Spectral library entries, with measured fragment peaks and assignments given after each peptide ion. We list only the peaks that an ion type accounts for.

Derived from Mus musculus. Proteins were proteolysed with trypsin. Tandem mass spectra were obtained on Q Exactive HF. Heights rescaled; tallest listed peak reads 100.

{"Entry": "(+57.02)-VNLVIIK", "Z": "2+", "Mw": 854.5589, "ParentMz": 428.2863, "m_z": [72.081, 84.081, 86.097, 129.102, 130.087, 147.113, 185.165, 199.181, 200.140, 213.160, 227.176, 228.135, 242.186, 260.197, 271.140, 326.244, 327.202, 350.242, 373.281, 384.223, 440.287, 472.349, 483.295, 585.434, 699.474], "i": [18, 25, 19, 100, 9, 18, 4, 5, 3, 10, 2, 9, 1, 14, 9, 5, 20, 3, 12, 8, 5, 5, 2, 5, 2], "assignment": ["Imm-V", "Imm-K-NH3", "Imm-L/I", "a1", "y1-NH3", "y1", "internal LV-CO", "internal II-CO", "internal NL-CO", "internal LV", "internal II", "internal NL", "y2-H2O", "y2", "b2", "internal LVI", "internal NLV", "y6(2+)", "y3", "b3", "internal NLVI", "y4", "b4", "y5", "y6"]}
Est. probability: 0.90